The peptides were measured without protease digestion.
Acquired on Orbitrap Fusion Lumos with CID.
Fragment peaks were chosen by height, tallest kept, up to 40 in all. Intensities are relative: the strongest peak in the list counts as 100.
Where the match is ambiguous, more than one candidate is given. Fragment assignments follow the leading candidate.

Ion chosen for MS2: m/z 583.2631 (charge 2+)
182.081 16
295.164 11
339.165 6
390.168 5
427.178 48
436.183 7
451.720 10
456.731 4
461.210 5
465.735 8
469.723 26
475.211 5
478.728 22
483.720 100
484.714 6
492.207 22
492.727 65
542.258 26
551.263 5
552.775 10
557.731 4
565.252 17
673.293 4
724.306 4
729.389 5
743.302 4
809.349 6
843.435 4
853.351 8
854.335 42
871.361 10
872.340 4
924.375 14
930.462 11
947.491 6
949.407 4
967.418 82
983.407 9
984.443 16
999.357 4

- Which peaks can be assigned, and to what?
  [(182.081, "y1"), (295.164, "y2"), (809.349, "y6"), (924.375, "y7"), (871.361, "b7"), (436.183, "b7^2"), (984.443, "b8"), (492.727, "b8^2"), (339.165, "b3-H2O"), (724.306, "b6-H2O"), (853.351, "b7-H2O"), (854.335, "b7-NH3"), (427.178, "b7-H2O^2"), (967.418, "b8-NH3"), (483.720, "b8-H2O^2"), (551.263, "parent-CH4SO^2"), (390.168, "int. M[Oxidation]EL")]

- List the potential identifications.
  QLDTHM[Oxidation]ELY (prob. 99%)

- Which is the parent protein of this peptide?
  Microtubule-actin cross-linking factor 1, isoforms 6/7 (MACF1, O94854), residues 2498 to 2506.

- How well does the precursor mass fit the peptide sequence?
  From the calculated m/z, 583.2633, an error of -0.4 ppm follows.